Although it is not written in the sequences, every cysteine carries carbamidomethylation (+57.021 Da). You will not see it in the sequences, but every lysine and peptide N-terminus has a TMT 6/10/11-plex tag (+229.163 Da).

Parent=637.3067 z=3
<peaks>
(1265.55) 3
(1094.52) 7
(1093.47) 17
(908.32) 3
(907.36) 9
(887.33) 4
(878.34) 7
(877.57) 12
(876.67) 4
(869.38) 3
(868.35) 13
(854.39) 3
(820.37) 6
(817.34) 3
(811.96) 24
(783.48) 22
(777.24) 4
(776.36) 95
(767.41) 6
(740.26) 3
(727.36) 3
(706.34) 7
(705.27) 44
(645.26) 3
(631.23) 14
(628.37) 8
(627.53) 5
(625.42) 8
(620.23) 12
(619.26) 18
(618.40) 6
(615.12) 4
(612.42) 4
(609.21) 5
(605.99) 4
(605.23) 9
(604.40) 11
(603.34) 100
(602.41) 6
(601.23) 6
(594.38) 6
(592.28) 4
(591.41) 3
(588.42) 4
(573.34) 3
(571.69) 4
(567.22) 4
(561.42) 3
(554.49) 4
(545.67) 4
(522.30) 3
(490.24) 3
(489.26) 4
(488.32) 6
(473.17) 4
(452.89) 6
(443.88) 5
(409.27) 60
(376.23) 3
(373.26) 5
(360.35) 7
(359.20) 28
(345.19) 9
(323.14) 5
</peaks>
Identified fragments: {"y_3 +ALR": 359.20, "y_6 +GSD": 618.40, "y_7 +S": 705.27, "y_8 +D": 820.37, "y_9 +S": 907.36, "y_11 +SV": 1093.47, "y_13 +GD": 1265.55, "y_16++ +SGR": 783.48, "b_1 +D": 345.19, "b_4 +SGR": 645.26, "b_4++": 323.14, "b_6 +GD": 817.34, "b_6++": 409.27, "b_10++": 603.34, "b_14++": 776.36, "b_15++ +A": 811.96, "b_16++ +L": 868.35, "y_6-NH3": 601.23, "b_4-NH3": 628.37, "b_7-NH3": 887.33, "p-H2O+++": 631.23, "y_3 13C": 360.35, "y_7 13C": 706.34, "y_9 13C": 908.32, "y_11 13C": 1094.52}
Match: DSGRGDSVSDSGSDALR
How sure: very high, 99%
Elemental formula: C71[13C]4H125N24[15N]O33
Calculated mass: 1908.8976 Da
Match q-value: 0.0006
Order not shown by the fragments: S2-R4, G5-D6, S7-V8, G12-D14

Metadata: The analysed material came from Homo sapiens. Recorded for this sample: strain: SH-SY5Y; material: cell lysate; extract: streptavidin enrichment of probe-labelled proteins. Protease: trypsin. The spectra come from Orbitrap Fusion Lumos, and fragmentation was by CID. Fragment tolerance: 0.5 m/z.